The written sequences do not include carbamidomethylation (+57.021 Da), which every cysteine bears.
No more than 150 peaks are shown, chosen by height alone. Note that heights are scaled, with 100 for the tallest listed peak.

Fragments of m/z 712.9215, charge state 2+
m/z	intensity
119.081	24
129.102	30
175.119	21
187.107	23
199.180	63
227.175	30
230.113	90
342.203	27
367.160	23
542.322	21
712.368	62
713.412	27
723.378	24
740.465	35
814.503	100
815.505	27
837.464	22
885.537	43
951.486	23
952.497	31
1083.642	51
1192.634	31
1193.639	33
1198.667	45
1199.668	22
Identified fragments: 814.503: y_8, 885.537: y_9, 1083.642: y_11, 542.322: y_11^2+, 1198.667: y_12, 227.175: b_2, 342.203: b_3, 129.102: y_1-18, 199.180: a_2, 815.505: y_8 M+1, 1199.668: y_12 M+1
Shortlist:
  IIDPTAPSTVVALK	0.45
  LIDPTAPSTVVALK	0.45
Leucine and isoleucine cannot be told apart here.

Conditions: Sample details: material: biological traces on historical clothing; extract: SDS-PAGE single band, trypsin digest. Peptides were produced with trypsin as the protease. MS used: Orbitrap Astral.